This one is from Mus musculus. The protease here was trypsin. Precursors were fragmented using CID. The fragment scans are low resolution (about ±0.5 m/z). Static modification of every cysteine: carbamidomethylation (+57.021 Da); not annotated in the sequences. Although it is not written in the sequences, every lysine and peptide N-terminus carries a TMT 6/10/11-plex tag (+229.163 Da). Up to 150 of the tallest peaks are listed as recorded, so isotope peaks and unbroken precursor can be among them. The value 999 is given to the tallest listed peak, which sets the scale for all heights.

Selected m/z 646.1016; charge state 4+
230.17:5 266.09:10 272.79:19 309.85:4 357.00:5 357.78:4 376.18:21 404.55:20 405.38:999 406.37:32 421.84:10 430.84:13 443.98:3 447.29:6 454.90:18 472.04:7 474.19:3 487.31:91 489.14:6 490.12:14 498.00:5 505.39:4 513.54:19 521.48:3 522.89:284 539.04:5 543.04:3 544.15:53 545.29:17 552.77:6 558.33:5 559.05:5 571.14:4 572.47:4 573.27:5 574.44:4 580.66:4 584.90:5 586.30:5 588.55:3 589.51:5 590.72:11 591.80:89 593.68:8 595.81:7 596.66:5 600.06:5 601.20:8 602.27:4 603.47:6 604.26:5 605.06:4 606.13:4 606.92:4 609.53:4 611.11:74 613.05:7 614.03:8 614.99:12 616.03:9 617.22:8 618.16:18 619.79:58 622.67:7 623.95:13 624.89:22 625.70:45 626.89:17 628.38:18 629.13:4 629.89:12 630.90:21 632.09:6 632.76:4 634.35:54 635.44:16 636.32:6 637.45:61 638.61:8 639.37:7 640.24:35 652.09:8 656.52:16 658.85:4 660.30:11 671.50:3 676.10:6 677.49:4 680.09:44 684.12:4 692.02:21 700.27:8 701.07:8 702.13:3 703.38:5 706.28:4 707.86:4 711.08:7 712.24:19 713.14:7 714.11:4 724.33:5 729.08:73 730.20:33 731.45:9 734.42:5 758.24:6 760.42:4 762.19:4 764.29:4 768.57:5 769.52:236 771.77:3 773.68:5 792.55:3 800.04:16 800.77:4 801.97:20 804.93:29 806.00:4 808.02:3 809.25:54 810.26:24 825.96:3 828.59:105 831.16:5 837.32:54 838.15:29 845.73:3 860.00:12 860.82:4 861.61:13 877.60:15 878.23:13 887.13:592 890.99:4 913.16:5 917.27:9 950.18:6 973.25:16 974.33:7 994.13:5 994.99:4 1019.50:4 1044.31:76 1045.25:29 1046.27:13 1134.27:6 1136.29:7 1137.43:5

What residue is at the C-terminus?
K, that is, lysine.

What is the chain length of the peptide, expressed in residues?
Residues: 23.

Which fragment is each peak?
376.18 = y1, 544.15 = y3, 809.25 = y6, 405.38 = y6(2+), 769.52 = y14(2+), 804.93 = y15(2+), 487.31 = b8(2+), 1044.31 = b9, 522.89 = b9(2+), 837.32 = b16(2+), 887.13 = b17(2+), 828.59 = b16-H2O(2+), 545.29 = y3 13C, 810.26 = y6 13C, 1045.25 = b9 13C

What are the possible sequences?
ASGQASELAPSTADSAVPPAPAK
Estimated confidence: 99%

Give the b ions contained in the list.
b8, b9, b16 and b17.